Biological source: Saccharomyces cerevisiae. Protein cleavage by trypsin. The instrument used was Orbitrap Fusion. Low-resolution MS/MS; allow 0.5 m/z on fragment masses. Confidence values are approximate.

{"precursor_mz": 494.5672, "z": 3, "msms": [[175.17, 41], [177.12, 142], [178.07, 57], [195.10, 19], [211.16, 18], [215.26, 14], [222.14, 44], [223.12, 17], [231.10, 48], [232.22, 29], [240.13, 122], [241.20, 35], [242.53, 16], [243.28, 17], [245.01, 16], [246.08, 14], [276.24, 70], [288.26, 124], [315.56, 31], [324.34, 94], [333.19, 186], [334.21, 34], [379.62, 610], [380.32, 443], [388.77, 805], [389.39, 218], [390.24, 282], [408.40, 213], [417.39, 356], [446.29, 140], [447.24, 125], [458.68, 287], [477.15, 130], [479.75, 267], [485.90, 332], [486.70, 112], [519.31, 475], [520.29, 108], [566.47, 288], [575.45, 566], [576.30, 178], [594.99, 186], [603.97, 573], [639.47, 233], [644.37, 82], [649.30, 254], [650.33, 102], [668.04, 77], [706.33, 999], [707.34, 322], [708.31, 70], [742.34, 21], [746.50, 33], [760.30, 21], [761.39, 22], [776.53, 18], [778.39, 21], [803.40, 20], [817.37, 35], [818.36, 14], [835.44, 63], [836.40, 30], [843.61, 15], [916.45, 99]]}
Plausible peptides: {"(+57.02)-FKEEDEKESQR": "35%", "FKEE(+57.02)DEKESQR": "15%", "FKE(+57.02)EDEKESQR": "15%", "FK(+57.02)EEDEKESQR": "5%"}
Fragment annotation (first sequence):
- 706.33: b(5)
- 388.77: y(6)(2+)
- 575.45: y(9)(2+)
- 519.31: y(4)
- 707.34: b(5) iso1
- 566.47: y(9)-H2O(2+)
- 390.24: y(3)
- 639.47: y(10)(2+)
- 333.19: b(2)
- 177.12: a(1)
- 446.29: y(7)(2+)
- 520.29: y(4) iso1
- 324.34: y(5)(2+)
- 835.44: b(6)
- 175.17: y(1)
- 817.37: b(6)-H2O
- 836.40: b(6) iso1